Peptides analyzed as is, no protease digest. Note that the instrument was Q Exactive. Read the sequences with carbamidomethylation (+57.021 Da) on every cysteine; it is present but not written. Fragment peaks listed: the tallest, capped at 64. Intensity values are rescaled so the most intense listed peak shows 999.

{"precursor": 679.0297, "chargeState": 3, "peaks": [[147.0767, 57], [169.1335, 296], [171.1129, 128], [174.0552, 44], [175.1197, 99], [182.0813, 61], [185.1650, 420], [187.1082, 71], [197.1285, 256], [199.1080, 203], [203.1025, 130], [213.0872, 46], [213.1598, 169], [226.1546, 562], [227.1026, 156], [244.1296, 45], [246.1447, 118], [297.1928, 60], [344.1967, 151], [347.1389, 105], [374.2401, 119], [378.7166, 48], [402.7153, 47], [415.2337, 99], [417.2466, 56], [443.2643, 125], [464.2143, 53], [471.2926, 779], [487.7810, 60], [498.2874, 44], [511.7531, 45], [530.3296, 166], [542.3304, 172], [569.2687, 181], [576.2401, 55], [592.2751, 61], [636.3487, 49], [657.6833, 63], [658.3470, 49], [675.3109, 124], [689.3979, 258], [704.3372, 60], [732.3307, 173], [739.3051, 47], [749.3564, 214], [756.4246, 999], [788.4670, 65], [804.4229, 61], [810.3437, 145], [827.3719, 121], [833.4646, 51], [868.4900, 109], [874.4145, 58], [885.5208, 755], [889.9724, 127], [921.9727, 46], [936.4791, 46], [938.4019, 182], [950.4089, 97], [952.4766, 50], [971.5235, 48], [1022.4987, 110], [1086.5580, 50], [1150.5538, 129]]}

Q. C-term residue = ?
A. Leucine or isoleucine, i.e. L/I.

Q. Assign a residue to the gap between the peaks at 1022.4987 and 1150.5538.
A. The gap comes to 128.0551. The residue that fits is glutamine (Q), residue mass 128.0586.

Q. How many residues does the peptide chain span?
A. Its length is 18 residues.

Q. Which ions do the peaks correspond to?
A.
y2 246.1447
y3 374.2401
y4 471.2926
y5 542.3304
y6 689.3979
y7 788.4670
y8 885.5208
y8²⁺ 443.2643
b2 213.1598
b7 804.4229
b7²⁺ 402.7153
b9 1022.4987
b9²⁺ 511.7531
b10 1150.5538
y8-NH3 868.4900
b10-CH4SO 1086.5580
a2 185.1650
internal APK 297.1928
internal PVF 344.1967
internal QM(ox)A 347.1389
internal PVFA 415.2337
internal KDGY 464.2143

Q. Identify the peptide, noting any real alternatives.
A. LVKDGYQM(ox)AQPVFAPKNI
How sure: secure, 99%

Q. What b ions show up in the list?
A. b2, b7, b9 and b10.

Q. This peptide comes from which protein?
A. Macrophage colony-stimulating factor 1 receptor (Csf1r, P09581, Mus musculus), residues 866 to 883.

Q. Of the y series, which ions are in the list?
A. y2, y3, y4, y5, y6, y7 and y8.